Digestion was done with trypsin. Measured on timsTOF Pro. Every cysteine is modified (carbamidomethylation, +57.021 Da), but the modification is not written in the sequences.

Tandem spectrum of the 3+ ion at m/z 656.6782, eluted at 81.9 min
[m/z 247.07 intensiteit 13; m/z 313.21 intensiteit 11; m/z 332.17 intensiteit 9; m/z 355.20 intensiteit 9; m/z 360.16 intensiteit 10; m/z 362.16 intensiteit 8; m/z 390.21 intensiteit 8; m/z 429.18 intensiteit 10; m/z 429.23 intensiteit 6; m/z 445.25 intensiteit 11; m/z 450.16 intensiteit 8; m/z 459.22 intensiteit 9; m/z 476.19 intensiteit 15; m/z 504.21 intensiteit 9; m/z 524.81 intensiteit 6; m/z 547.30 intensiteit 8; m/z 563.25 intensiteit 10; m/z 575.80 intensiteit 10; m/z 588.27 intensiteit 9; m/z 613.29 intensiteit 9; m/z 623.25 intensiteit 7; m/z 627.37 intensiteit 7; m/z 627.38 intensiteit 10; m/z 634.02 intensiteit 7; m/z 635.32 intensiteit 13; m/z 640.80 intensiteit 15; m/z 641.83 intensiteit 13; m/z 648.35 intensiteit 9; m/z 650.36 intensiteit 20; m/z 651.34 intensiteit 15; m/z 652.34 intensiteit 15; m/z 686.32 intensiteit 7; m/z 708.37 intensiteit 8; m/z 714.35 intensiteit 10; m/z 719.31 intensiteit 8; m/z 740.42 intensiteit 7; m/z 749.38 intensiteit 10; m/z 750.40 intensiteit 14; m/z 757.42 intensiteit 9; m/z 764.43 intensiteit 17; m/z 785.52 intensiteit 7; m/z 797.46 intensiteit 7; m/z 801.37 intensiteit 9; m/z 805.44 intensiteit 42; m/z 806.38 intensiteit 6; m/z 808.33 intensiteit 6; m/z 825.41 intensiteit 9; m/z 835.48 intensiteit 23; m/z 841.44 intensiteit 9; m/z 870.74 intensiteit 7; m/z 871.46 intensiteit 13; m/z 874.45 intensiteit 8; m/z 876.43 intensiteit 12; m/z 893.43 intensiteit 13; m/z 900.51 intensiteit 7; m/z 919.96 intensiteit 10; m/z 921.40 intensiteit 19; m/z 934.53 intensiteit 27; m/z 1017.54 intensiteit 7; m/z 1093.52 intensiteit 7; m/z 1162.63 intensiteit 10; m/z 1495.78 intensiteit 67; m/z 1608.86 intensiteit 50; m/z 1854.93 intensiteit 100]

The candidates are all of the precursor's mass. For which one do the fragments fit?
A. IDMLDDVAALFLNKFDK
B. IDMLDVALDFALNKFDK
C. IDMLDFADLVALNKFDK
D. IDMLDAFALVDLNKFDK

IDMLDFADLVALNKFDK (C). Matched ions (b and y): 7 for A, 9 for B, 12 for C and 9 for D.

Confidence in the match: 99%
Peaks accounted for: 247.07 internal-DM; 332.17 a3; 360.16 b3; 588.27 b5; 651.34 y5; 764.43 y6; 806.38 b7; 835.48 y7; 921.40 b8; 934.53 y8; 1162.63 y10; 1495.78 y13; 1608.86 y14; 1854.93 y16